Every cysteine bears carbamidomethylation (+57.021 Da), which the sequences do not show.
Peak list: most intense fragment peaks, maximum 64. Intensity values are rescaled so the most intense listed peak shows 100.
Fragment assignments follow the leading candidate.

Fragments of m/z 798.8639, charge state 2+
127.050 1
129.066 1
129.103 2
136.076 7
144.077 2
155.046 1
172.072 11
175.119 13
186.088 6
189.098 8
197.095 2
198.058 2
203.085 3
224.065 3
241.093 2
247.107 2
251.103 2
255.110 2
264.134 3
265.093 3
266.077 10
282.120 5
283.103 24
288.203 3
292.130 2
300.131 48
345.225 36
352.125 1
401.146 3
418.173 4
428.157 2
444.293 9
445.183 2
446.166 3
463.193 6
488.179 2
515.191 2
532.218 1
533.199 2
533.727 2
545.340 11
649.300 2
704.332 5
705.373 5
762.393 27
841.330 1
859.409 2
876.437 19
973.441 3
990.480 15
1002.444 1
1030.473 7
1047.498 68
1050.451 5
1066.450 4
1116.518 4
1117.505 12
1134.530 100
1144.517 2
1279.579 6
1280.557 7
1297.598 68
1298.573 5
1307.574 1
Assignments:
m/z 175.12: y1
m/z 288.20: y2
m/z 345.23: y3
m/z 444.29: y4
m/z 545.34: y5
m/z 705.37: y6
m/z 762.39: y7
m/z 876.44: y8
m/z 990.48: y9
m/z 1047.50: y10
m/z 1134.53: y11
m/z 1297.60: y12
m/z 649.30: y12++
m/z 172.07: b2
m/z 300.13: b3
m/z 463.19: b4
m/z 859.41: y8-NH3
m/z 1030.47: y10-NH3
m/z 1116.52: y11-H2O
m/z 1117.51: y11-NH3
m/z 1279.58: y12-H2O
m/z 704.33: y13-H2O++
m/z 155.05: b2-NH3
m/z 282.12: b3-H2O
m/z 283.10: b3-NH3
m/z 445.18: b4-H2O
m/z 446.17: b4-NH3
m/z 532.22: b5-H2O
m/z 533.20: b5-NH3
m/z 144.08: a2
m/z 186.09: internal GQ
m/z 251.10: internal YS
m/z 264.13: internal QY-CO
m/z 292.13: internal QY
m/z 418.17: internal GCTV
m/z 136.08: Imm-Y
Match: NGQYSGNNGCTVGLR (near certain)
Chemical formula: C63H101N23O24S
Mass error: +1.4 ppm
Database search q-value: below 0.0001
Taxon: Sordaria macrospora
Measured neutral mass: 1595.713 Da
Residues the ladder does not order: N1-G2

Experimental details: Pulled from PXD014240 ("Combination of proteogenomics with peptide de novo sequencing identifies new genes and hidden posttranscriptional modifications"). Sample organism: Sordaria macrospora. The sample: strain: R19027 (wild type); genotype: wild type; genome: PRJNA391581; material: mycelium; time: 7 days; medium: BMM liquid medium; method: trypsin digestion, pH 8. The protease used was trypsin.